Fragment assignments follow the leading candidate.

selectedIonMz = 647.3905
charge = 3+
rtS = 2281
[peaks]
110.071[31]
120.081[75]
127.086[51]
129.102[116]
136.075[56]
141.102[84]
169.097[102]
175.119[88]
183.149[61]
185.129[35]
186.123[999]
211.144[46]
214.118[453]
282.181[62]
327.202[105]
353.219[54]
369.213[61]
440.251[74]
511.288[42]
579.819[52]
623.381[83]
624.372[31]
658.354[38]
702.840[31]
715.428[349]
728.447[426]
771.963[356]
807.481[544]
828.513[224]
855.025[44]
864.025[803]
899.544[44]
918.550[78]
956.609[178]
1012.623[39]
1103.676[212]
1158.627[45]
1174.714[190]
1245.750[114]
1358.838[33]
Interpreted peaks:
m/z 175.119: y1 +R
m/z 715.428: y6
m/z 828.513: y7 +L
m/z 956.609: y8 +K
m/z 1103.676: y9 +F
m/z 1174.714: y10 +A
m/z 1245.750: y11 +A
m/z 623.381: y11^2
m/z 1358.838: y12 +L
m/z 728.447: y13^2 +P
m/z 771.963: y14^2 +S
m/z 807.481: y15^2 +A
m/z 864.025: y16^2 +I
m/z 214.118: b2 +NV
m/z 327.202: b3 +I
m/z 855.025: y16-H2O^2
m/z 186.123: a2
m/z 183.149: internal PL-CO
m/z 185.129: internal IA
m/z 211.144: internal PL
m/z 282.181: internal PLA
m/z 353.219: internal PLAA
m/z 369.213: internal IASP
m/z 120.081: immonium F
Candidate peptides:
1. NVIASPLAAFKLPLMAKR	99%
PTMs: none
Formula: C90H154N24O21S
Intensity explained: 86%
Cleavages seen: 12 of 17
Species: Akkermansia muciniphila

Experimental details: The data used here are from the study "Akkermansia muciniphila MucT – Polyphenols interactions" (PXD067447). Source organism: Akkermansia muciniphila ATCC BAA-835. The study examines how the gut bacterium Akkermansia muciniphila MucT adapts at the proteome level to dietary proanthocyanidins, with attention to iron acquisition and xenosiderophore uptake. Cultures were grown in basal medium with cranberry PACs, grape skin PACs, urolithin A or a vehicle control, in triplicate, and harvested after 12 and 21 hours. Recorded for this sample: strain: MucT (ATCC BAA-835); material: cells; medium: basal medium; treatment: vehicle control; time: 21 h. Proteins were digested with trypsin. Instrument: Orbitrap Exploris 480 (fragmentation by HCD).